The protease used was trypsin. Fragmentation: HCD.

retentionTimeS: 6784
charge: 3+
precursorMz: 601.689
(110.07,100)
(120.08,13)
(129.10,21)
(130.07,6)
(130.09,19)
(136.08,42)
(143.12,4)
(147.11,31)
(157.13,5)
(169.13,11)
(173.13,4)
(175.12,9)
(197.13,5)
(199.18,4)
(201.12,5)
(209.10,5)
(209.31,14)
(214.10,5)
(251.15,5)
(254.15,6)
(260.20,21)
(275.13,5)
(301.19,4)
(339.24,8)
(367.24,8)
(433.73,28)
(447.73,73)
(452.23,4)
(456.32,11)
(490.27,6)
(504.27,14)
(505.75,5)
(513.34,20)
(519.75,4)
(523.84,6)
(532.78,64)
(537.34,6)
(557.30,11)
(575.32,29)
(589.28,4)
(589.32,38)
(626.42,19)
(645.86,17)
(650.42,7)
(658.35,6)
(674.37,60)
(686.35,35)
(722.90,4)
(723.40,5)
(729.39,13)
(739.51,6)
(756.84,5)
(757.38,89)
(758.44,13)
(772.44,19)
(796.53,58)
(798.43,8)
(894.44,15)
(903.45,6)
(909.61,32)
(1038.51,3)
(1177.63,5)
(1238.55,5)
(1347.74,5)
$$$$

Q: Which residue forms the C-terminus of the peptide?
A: K, lysine.

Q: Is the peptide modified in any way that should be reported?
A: Nope.

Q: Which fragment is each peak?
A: immonium H (110.07) | y1-H2O (129.10) | y1-NH3 (130.09) | y1 (147.11) | PV-CO internal (169.13) | LS-CO internal (173.13) | PV internal (197.13) | LS internal (201.12) | AH internal (209.10) | HL internal (251.15) | GPV internal (254.15) | y2 (260.20) | LGPV internal (367.24) | b8++ (447.73) | y4 (456.32) | b9++ (504.27) | y5 (513.34) | y10++ (523.84) | b10++ (532.78) | b5 (557.30) | b11++ (589.32) | y6 (626.42) | b12++ (645.86) | a6 (658.35) | b13++ (674.37) | b6 (686.35) | b14++ (722.90) | b14++ M+1 (723.40) | a7 (729.39) | y7 (739.51) | b7 (757.38) | b15++ (772.44) | y8 (796.53) | b8 (894.44) | y9 (909.61) | b11 (1177.63) | b13 (1347.74)

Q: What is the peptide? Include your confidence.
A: RLSAEEAHLGILGPVIK (99%)

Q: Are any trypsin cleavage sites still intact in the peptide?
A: It contains 1, located after R1.

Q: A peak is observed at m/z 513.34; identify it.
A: m/z 513.34, ion y5, the last 5 residues (GPVIK), charge 1+.

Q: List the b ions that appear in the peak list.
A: b5, b6, b7, b8, b9, b10, b11, b12, b13, b14 and b15.